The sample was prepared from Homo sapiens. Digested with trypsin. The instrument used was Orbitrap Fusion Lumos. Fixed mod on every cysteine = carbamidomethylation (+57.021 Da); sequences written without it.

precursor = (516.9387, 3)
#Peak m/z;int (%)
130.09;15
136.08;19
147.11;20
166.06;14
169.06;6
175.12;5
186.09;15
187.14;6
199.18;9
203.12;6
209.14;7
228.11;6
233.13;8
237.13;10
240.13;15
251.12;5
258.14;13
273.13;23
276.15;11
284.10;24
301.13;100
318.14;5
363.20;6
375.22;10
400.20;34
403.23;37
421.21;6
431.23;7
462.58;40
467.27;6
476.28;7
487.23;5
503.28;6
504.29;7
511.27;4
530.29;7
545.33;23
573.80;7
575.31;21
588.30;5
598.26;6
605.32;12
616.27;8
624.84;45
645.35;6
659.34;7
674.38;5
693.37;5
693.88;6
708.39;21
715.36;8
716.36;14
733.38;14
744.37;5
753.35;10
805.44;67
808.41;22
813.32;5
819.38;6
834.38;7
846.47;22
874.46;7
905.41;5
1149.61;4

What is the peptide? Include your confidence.
YHVSEKPYGIVEK
Match probability: 99%

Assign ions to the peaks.
130.09 is y1-NH3+ | 136.08 is imm. Y | 147.11 is y1+ | 209.14 is internal-HV-CO | 237.13 is internal-HV | 258.14 is y2-H2O+ | 273.13 is a2+ | 276.15 is y2+ | 301.13 is b2+ | 318.14 is internal-PYG | 375.22 is y3+ | 400.20 is b3+ | 403.23 is y7++ | 421.21 is b7++ | 431.23 is internal-PYGI | 462.58 is y12+++ | 467.27 is y8++ | 487.23 is b4+ | 511.27 is precursor-NH3+++ | 530.29 is internal-PYGIV | 545.33 is y5+ | 575.31 is y10++ | 598.26 is b5-H2O+ | 616.27 is b5+ | 624.84 is y11++ | 659.34 is internal-PYGIVE | 693.37 is y12++ | 693.88 is y12++ M+1 | 708.39 is y6+ | 744.37 is b6+ | 805.44 is y7+ | 1149.61 is y10+